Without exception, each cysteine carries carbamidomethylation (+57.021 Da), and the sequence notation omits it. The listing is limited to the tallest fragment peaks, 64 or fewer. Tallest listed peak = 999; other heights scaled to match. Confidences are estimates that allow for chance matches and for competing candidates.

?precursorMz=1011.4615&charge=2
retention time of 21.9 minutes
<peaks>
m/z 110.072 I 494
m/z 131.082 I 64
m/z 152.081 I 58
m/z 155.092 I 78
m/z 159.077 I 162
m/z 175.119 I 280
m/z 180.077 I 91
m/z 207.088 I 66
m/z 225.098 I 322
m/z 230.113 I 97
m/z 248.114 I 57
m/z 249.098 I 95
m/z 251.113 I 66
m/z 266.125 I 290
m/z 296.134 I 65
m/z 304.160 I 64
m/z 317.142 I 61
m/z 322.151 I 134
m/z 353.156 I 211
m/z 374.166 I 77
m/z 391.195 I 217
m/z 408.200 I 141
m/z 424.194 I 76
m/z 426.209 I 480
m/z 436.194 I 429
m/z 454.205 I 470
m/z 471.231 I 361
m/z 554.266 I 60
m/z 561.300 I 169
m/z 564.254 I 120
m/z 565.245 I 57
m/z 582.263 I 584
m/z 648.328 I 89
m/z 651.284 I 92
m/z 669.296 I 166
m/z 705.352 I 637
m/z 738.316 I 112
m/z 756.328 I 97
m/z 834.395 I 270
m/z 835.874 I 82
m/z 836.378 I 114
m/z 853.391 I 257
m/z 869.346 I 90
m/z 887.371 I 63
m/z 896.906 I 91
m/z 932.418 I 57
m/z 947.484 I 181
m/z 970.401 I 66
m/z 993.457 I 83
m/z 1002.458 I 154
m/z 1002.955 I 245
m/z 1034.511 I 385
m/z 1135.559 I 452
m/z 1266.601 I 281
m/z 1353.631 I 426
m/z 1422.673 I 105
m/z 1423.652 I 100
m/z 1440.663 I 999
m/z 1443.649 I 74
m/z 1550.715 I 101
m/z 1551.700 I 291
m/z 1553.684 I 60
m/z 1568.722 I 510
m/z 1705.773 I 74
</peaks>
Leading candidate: SAASHQSSMTSLEGSGISER
Confidence: almost certain
Chemical formula: C79H132N26O34S | Theoretical neutral mass: 2020.9120 Da | Mass error: -1.8 ppm | Intensity explained: 87% | Protein match: Microtubule organization protein AKNA (AKNA, Q7Z591) | Protein positions: 879-898 | Stretches of unproven order: S1-A2, G16-I17
Assignments:
<peaks>
m/z 110.072 I 494 (imm(H))
m/z 131.082 I 64 (a2)
m/z 152.081 I 58 (unknown)
m/z 155.092 I 78 (unknown)
m/z 159.077 I 162 (b2)
m/z 175.119 I 280 (y1)
m/z 180.077 I 91 (unknown)
m/z 207.088 I 66 (SH-H2O internal)
m/z 225.098 I 322 (SH internal)
m/z 230.113 I 97 (b3)
m/z 248.114 I 57 (unknown)
m/z 249.098 I 95 (unknown)
m/z 251.113 I 66 (unknown)
m/z 266.125 I 290 (HQ internal)
m/z 296.134 I 65 (ASH internal)
m/z 304.160 I 64 (y2)
m/z 317.142 I 61 (b4)
m/z 322.151 I 134 (unknown)
m/z 353.156 I 211 (SHQ internal)
m/z 374.166 I 77 (y3-NH3)
m/z 391.195 I 217 (y3)
m/z 408.200 I 141 (unknown)
m/z 424.194 I 76 (ASHQ internal)
m/z 426.209 I 480 (a5)
m/z 436.194 I 429 (b5-H2O)
m/z 454.205 I 470 (b5)
m/z 471.231 I 361 (unknown)
m/z 554.266 I 60 (a6)
m/z 561.300 I 169 (y5)
m/z 564.254 I 120 (b6-H2O)
m/z 565.245 I 57 (unknown)
m/z 582.263 I 584 (b6)
m/z 648.328 I 89 (y6)
m/z 651.284 I 92 (b7-H2O)
m/z 669.296 I 166 (b7)
m/z 705.352 I 637 (y7)
m/z 738.316 I 112 (b8-H2O)
m/z 756.328 I 97 (b8)
m/z 834.395 I 270 (y8)
m/z 835.874 I 82 (unknown)
m/z 836.378 I 114 (unknown)
m/z 853.391 I 257 (y16++)
m/z 869.346 I 90 (b9-H2O)
m/z 887.371 I 63 (b9)
m/z 896.906 I 91 (y17++)
m/z 932.418 I 57 (y18++)
m/z 947.484 I 181 (y9)
m/z 970.401 I 66 (b10-H2O)
m/z 993.457 I 83 (unknown)
m/z 1002.458 I 154 (precursor-H2O++)
m/z 1002.955 I 245 (precursor-NH3++)
m/z 1034.511 I 385 (y10)
m/z 1135.559 I 452 (y11)
m/z 1266.601 I 281 (y12)
m/z 1353.631 I 426 (y13)
m/z 1422.673 I 105 (unknown)
m/z 1423.652 I 100 (y14-NH3)
m/z 1440.663 I 999 (y14)
m/z 1443.649 I 74 (unknown)
m/z 1550.715 I 101 (y15-H2O)
m/z 1551.700 I 291 (y15-NH3)
m/z 1553.684 I 60 (unknown)
m/z 1568.722 I 510 (y15)
m/z 1705.773 I 74 (y16)
</peaks>

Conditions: In terms of species, the sample is from Homo sapiens. enzyme=trypsin. Ions fragmented via HCD.